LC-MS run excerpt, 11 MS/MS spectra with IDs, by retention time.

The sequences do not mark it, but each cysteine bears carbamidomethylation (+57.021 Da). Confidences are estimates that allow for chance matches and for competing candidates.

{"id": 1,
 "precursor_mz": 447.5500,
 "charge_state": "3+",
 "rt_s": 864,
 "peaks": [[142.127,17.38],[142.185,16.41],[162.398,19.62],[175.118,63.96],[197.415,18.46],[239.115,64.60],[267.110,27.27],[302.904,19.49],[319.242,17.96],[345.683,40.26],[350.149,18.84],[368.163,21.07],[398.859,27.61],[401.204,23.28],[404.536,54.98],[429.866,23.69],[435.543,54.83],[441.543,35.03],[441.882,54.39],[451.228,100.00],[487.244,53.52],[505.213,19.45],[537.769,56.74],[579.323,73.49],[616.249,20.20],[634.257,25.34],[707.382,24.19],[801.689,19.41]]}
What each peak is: {"175.118": "y1+ +R", "451.228": "y3+ +FE", "579.323": "y4+ +K", "707.382": "y5+ +Q", "487.244": "y7++ +HE", "537.769": "y8++ +T", "404.536": "y9+++ +H", "267.110": "b2+ +(+42.01)-SH", "505.213": "b4+ +TH", "634.257": "b5+ +E", "345.683": "y5-NH3++", "350.149": "b3-H2O+", "616.249": "b5-H2O+", "239.115": "a2+", "441.543": "prec-H2O+++", "441.882": "prec-H2O+++ 13C"}
Peptide call: (+42.01)-SHTHEQKFER [confident]

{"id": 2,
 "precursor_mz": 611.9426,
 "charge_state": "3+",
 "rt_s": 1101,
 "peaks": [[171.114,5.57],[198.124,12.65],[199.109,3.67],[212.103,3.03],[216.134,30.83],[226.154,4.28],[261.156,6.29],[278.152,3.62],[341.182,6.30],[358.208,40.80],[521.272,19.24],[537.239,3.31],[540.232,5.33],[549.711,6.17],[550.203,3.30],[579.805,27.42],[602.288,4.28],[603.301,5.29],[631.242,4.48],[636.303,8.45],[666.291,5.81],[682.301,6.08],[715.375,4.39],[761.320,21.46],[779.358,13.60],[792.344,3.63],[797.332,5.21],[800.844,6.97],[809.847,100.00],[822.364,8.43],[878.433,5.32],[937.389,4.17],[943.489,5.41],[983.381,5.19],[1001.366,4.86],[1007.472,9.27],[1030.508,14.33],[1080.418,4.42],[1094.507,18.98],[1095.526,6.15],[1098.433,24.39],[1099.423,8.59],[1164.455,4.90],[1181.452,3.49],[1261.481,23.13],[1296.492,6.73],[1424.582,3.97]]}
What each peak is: {"261.156": "y2+ +NK", "358.208": "y3+ +P", "521.272": "y4+ +Y", "636.303": "y5+ +D", "822.364": "y7+ +GE", "937.389": "y8+ +D", "1181.452": "y10+ +ED", "1296.492": "y11+ +D", "1424.582": "y12+ +K", "761.320": "y13++ +P", "809.847": "y14++ +P", "540.232": "y14+++", "216.134": "b2+ +SK", "341.182": "y3-NH3+", "800.844": "y14-H2O++", "198.124": "b2-H2O+", "199.109": "b2-NH3+", "212.103": "int. PN", "226.154": "int. KP", "682.301": "int. PPKDED"}
Peptide call: SKPPKDEDDGEDYPNK [confident]

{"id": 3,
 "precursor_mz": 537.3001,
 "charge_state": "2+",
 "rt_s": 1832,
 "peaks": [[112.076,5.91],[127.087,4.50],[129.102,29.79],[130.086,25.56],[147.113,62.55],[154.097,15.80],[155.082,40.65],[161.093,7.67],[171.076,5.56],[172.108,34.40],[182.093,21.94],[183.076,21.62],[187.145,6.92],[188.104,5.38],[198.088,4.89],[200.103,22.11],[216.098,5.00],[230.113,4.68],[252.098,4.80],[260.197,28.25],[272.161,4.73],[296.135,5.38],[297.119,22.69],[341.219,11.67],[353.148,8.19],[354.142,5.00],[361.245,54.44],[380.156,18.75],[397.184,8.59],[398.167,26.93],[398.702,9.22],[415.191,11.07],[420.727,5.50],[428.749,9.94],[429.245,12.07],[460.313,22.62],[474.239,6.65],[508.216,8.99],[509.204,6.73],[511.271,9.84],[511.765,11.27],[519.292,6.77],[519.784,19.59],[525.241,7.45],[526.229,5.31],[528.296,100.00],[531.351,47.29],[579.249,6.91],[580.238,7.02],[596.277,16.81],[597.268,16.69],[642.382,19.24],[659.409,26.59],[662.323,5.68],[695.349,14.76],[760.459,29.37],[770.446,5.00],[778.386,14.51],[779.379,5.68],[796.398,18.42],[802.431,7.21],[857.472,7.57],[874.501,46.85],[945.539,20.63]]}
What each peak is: {"147.113": "y1+ +K", "260.197": "y2+ +L", "361.245": "y3+ +T", "460.313": "y4+ +V", "531.351": "y5+ +A", "659.409": "y6+ +Q", "760.459": "y7+ +T", "874.501": "y8+ +N", "945.539": "y9+ +A", "200.103": "b2+ +QA", "415.191": "b4+ +NT", "129.102": "y1-H2O+", "130.086": "y1-NH3+", "642.382": "y6-NH3+", "857.472": "y8-NH3+", "428.749": "y8-H2O++", "429.245": "y8-NH3++", "182.093": "b2-H2O+", "183.076": "b2-NH3+", "296.135": "b3-H2O+", "297.119": "b3-NH3+", "397.184": "b4-H2O+", "398.167": "b4-NH3+", "525.241": "b5-H2O+", "526.229": "b5-NH3+", "596.277": "b6-H2O+", "597.268": "b6-NH3+", "695.349": "b7-H2O+", "796.398": "b8-H2O+", "172.108": "a2+", "528.296": "prec-H2O++", "188.104": "int. NT-CO", "198.088": "int. NT-H2O", "216.098": "int. NT", "230.113": "int. TQ", "272.161": "int. AVT"}
Peptide call: QANTQAVTLK [confident]

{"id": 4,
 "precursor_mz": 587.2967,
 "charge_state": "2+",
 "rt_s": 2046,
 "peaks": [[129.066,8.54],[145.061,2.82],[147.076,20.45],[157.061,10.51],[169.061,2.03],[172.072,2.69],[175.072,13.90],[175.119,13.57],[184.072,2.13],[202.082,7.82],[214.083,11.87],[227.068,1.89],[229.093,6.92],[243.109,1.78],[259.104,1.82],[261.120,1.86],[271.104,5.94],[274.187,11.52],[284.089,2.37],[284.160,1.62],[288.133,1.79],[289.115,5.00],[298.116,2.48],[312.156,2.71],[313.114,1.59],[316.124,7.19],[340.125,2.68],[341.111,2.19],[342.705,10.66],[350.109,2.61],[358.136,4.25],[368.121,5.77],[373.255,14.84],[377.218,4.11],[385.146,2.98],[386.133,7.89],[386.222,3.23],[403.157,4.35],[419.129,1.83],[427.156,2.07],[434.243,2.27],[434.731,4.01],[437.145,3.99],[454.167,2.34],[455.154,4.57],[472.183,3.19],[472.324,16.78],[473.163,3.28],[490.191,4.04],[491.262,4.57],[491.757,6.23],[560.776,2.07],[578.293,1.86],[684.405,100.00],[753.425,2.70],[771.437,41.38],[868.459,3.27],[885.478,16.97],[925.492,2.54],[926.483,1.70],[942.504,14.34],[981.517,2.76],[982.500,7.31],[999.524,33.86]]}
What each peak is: {"175.119": "y1+ +R", "274.187": "y2+ +V", "373.255": "y3+ +V", "472.324": "y4+ +V", "684.405": "y6+ +PD", "342.705": "y6++", "771.437": "y7+ +S", "386.222": "y7++", "885.478": "y8+ +N", "942.504": "y9+ +G", "999.524": "y10+ +G", "175.072": "b2+ +SS", "289.115": "b4+ +GG", "403.157": "b5+ +N", "490.191": "b6+ +S", "753.425": "y7-H2O+", "377.218": "y7-H2O++", "868.459": "y8-NH3+", "434.243": "y8-H2O++", "434.731": "y8-NH3++", "981.517": "y10-H2O+", "982.500": "y10-NH3+", "491.262": "y10-H2O++", "491.757": "y10-NH3++", "157.061": "b2-H2O+", "214.083": "b3-H2O+", "271.104": "b4-H2O+", "385.146": "b5-H2O+", "386.133": "b5-NH3+", "472.183": "b6-H2O+", "473.163": "b6-NH3+", "147.076": "a2+", "261.120": "a4+", "578.293": "prec-H2O++", "145.061": "int. SG", "172.072": "int. GN", "184.072": "int. NS-H2O", "202.082": "int. NS", "229.093": "int. GGN", "259.104": "int. GNS", "312.156": "int. PDV", "316.124": "int. SGGN"}
Peptide call: SSGGNSPDVVVR [confident]

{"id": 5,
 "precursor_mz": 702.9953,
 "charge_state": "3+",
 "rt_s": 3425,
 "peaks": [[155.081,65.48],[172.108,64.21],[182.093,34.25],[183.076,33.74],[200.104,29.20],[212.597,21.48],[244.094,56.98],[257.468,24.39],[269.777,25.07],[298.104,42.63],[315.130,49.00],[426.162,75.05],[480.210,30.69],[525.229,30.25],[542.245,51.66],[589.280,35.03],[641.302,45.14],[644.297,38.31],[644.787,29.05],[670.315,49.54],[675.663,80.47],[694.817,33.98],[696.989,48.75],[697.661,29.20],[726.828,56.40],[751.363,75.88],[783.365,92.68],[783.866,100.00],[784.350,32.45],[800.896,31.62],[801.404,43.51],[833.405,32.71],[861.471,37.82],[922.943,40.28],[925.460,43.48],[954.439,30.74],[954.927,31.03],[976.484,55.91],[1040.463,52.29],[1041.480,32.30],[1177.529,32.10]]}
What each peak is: {"542.245": "y4+", "641.302": "y5+ +V", "925.460": "y8+ +GNL", "1040.463": "y9+ +D", "1177.529": "y10+ +H", "589.280": "y10++", "726.828": "y12++ +M(+15.99)Q", "954.439": "y16++", "200.104": "b2+ +QA", "315.130": "b3+ +D", "783.365": "b14++", "976.484": "y9-CH4SO+", "644.297": "y11-H2O++", "644.787": "y11-NH3++", "694.817": "y12-CH4SO++", "182.093": "b2-H2O+", "183.076": "b2-NH3+", "298.104": "b3-NH3+", "426.162": "b4-NH3+", "525.229": "b5-NH3+", "784.350": "b7-H2O+", "172.108": "a2+", "696.989": "prec-H2O+++", "244.094": "int. DQ", "783.866": "b14++ 13C"}
Peptide call: QADQVIM(+15.99)QHDGNLVM(+15.99)YGR [probable]

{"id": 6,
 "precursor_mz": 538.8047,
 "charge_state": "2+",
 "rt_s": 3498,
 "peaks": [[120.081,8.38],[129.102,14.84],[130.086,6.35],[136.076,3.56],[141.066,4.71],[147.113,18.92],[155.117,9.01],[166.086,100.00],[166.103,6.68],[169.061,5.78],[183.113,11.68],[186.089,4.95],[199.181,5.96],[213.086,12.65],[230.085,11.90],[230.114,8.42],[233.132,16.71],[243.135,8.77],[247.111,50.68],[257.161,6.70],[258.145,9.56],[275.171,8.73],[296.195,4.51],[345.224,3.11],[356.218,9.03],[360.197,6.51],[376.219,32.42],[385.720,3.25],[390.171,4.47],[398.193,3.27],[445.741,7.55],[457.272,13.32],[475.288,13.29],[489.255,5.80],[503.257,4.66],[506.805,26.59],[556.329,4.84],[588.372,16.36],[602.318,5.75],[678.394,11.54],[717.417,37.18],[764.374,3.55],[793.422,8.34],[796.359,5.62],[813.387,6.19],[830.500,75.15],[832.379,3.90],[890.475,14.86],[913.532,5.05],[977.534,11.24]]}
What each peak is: {"147.113": "y1+ +K", "275.171": "y2+ +Q", "376.219": "y3+ +T", "475.288": "y4+ +V", "588.372": "y5+ +L", "717.417": "y6+ +E", "830.500": "y7+ +I", "977.534": "y8+ +M(+15.99)", "247.111": "b2+ +VM(+15.99)", "360.197": "b3+ +I", "602.318": "b5+ +EL", "129.102": "y1-H2O+", "130.086": "y1-NH3+", "257.161": "y2-H2O+", "258.145": "y2-NH3+", "913.532": "y8-CH4SO+", "183.113": "b2-CH4SO+", "296.195": "b3-CH4SO+", "506.805": "prec-CH4SO++", "230.114": "int. TQ", "243.135": "int. IE", "356.218": "int. IEL", "390.171": "int. M(+15.99)IE", "503.257": "int. M(+15.99)IEL"}
Peptide call: VM(+15.99)IELVTQK [confident]

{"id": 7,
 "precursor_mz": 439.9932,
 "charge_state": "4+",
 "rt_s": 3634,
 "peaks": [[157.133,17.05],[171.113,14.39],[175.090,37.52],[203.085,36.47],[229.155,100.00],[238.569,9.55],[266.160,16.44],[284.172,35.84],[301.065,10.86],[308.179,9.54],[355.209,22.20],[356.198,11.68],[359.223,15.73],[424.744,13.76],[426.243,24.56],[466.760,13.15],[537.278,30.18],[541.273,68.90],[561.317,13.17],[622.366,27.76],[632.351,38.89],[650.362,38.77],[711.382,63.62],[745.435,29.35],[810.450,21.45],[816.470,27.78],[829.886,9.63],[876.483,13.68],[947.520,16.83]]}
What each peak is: {"284.172": "y2+ +HK", "355.209": "y3+ +A", "426.243": "y4+ +A", "541.273": "y5+ +D", "711.382": "y7+ +GI", "356.198": "y7++", "810.450": "y8+ +V", "203.085": "b2+ +MA", "876.483": "b9+", "947.520": "b10+ +A", "266.160": "y2-H2O+", "175.090": "a2+", "171.113": "int. AV"}
Peptide call: MAIAVHGPVAVGIDAAHK [probable]

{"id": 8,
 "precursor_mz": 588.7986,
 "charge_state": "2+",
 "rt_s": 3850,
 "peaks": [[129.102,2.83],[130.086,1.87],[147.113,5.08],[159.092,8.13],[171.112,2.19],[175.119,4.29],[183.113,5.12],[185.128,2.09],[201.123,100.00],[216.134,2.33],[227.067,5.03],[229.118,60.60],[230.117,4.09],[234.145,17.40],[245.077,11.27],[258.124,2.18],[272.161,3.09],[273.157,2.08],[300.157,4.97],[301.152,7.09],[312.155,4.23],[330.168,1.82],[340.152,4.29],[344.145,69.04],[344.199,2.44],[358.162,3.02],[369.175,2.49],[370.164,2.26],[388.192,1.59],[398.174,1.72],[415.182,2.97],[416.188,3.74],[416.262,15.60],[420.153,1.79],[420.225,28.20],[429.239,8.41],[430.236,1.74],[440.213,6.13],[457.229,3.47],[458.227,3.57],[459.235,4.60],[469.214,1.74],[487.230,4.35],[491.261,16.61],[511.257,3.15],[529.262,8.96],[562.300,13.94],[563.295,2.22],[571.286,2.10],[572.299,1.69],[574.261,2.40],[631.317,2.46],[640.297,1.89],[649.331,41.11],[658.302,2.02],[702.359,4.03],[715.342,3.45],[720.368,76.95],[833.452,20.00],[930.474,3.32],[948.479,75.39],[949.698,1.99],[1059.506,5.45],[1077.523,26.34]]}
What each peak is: {"147.113": "y1+ +K", "234.145": "y2+ +S", "420.225": "y3+ +W", "491.261": "y4+ +A", "562.300": "y5+ +A", "649.331": "y6+ +S", "720.368": "y7+ +A", "833.452": "y8+ +I", "948.479": "y9+ +D", "1077.523": "y10+ +E", "229.118": "b2+ +VE", "344.145": "b3+ +D", "457.229": "b4+ +I", "129.102": "y1-H2O+", "130.086": "y1-NH3+", "216.134": "y2-H2O+", "631.317": "y6-H2O+", "702.359": "y7-H2O+", "930.474": "y9-H2O+", "1059.506": "y10-H2O+", "201.123": "a2+", "185.128": "int. IA", "227.067": "int. ED-H2O", "245.077": "int. ED", "258.124": "int. AW", "272.161": "int. IAS", "300.157": "int. DIA", "301.152": "int. ASAA", "340.152": "int. EDI-H2O", "358.162": "int. EDI", "159.092": "imm. W"}
Peptide call: VEDIASAAWSK [confident]

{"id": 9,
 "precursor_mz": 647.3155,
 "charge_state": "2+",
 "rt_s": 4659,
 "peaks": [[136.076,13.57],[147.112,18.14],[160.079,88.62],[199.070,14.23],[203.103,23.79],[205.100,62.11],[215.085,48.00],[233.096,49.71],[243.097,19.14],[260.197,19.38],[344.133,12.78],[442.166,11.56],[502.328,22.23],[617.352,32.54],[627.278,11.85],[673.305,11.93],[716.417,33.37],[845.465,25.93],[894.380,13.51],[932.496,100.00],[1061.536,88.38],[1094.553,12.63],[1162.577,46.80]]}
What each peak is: {"147.112": "y1+ +K", "260.197": "y2+ +L", "502.328": "y4+ +EI", "617.352": "y5+ +D", "716.417": "y6+ +V", "845.465": "y7+ +E", "932.496": "y8+ +S", "1061.536": "y9+ +E", "1162.577": "y10+ +T", "233.096": "b2+ +MT", "215.085": "b2-H2O+", "344.133": "b3-H2O+", "205.100": "a2+"}
Peptide call: MTESEVDEILK [confident]

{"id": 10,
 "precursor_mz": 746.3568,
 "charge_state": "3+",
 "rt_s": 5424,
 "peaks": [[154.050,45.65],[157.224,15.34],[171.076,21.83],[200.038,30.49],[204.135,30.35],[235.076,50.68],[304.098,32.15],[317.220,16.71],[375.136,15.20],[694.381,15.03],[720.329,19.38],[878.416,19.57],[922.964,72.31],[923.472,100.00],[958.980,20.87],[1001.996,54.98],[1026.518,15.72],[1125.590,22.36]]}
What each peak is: {"204.135": "y2+ +GK", "317.220": "y3+ +L", "694.381": "y6+ +TFE", "1026.518": "y9+ +NAF", "1125.590": "y10+ +V", "922.964": "y16++", "1001.996": "y18++ +SA", "235.076": "b2+ +SM(+15.99)", "171.076": "b2-CH4SO+", "304.098": "b3-H2O+", "375.136": "b4-H2O+", "720.329": "int. PEQDHI", "923.472": "y16++ 13C"}
Peptide call: SM(+15.99)SAPEQDHIVNAFTFELGK [probable]

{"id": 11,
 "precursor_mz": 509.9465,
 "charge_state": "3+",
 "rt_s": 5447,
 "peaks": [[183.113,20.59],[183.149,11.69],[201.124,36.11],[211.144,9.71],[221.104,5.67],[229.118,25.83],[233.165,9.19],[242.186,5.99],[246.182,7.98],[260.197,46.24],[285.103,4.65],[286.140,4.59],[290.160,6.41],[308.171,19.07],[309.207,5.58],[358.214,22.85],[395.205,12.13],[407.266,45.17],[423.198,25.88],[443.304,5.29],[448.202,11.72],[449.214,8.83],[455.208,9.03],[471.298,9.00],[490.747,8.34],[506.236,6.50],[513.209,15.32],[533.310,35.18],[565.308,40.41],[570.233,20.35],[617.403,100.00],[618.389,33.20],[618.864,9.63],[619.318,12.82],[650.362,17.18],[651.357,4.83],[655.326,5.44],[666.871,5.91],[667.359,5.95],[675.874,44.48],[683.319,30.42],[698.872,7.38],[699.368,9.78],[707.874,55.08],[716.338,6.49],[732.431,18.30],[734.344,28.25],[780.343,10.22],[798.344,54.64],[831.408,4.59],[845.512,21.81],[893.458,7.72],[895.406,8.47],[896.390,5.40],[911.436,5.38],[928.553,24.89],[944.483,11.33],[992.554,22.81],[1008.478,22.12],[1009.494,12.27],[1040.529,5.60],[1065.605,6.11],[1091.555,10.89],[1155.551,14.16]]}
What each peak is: {"260.197": "y2+ +LK", "407.266": "y3+ +F", "617.403": "y5+ +PI", "309.207": "y5++", "732.431": "y6+ +D", "845.512": "y7+ +I", "992.554": "y8+ +M(+15.99)", "565.308": "y9++ +H", "650.362": "y11++ +GL", "707.874": "y12++ +D", "229.118": "b2+ +ID", "286.140": "b3+ +G", "683.319": "b6+ +LHM(+15.99)", "911.436": "b8+ +ID", "1008.478": "b9+ +P", "242.186": "y2-H2O+", "928.553": "y8-CH4SO+", "1065.605": "y9-CH4SO+", "533.310": "y9-CH4SO++", "675.874": "y12-CH4SO++", "698.872": "y12-H2O++", "699.368": "y12-NH3++", "619.318": "b6-CH4SO+", "944.483": "b9-CH4SO+", "201.124": "a2+", "655.326": "a6+", "183.149": "int. PI-CO", "211.144": "int. PI", "285.103": "int. HM(+15.99)", "308.171": "int. GLH", "358.214": "int. PIF", "423.198": "int. DGLH", "455.208": "int. GLHM(+15.99)", "471.298": "int. PIFL"}
Peptide call: IDGLHM(+15.99)IDPIFLK [confident]

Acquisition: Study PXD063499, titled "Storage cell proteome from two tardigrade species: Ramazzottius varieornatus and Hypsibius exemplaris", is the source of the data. The study's record names Ramazzottius varieornatus and Hypsibius exemplaris. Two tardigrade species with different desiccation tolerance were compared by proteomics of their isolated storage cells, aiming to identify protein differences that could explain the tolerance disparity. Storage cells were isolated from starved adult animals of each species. Storage cells from 100 starved adults per replicate isolated in HBSS, filtered (35 µm), processed with iST kit (lysis, trypsin digestion); nanoLC C18 120 min gradient, Orbitrap Exploris 480 with FAIMS (CV -45/-60), DDA HCD. Experimental condition: material: storage cells; treatment: starved 48 h. Digest: trypsin. The instrument was Orbitrap Exploris 480, and the fragmentation method was HCD.